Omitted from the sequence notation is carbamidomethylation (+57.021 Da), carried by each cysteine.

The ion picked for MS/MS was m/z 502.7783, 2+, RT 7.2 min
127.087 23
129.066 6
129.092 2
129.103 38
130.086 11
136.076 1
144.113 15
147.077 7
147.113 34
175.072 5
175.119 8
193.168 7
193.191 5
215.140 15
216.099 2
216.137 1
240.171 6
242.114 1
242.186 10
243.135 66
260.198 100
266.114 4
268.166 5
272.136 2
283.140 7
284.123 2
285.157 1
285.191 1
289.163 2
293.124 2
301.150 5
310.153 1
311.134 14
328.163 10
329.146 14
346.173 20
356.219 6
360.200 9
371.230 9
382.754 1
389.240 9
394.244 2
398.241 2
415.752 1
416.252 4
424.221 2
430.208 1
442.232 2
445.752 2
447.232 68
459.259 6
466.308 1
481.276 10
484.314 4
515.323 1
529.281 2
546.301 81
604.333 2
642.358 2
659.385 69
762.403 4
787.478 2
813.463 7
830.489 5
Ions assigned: y1 175.119, y2 289.163, y3 360.200, y4 447.232, y5 546.301, y6 659.385, y7 787.478, y7++ 394.244, b3 346.173, b4 459.259, y2-NH3 272.136, y4-NH3 430.208, y6-NH3 642.358, b3-H2O 328.163, b3-NH3 329.146, b4-NH3 442.232, internal LVSA 371.230
Best hit: [Carbamyl]-SSKLVSANR (98%)
Modifications: carbamylation on the N-terminus | Chemical formula: C40H73N15O15 | Calculated monoisotopic mass: 1003.5411 Da | Species: Homo sapiens | Order not shown by the fragments: S1-S2

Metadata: Species sampled: Homo sapiens. Peptides were generated by digestion with trypsin. Fragmentation type: HCD.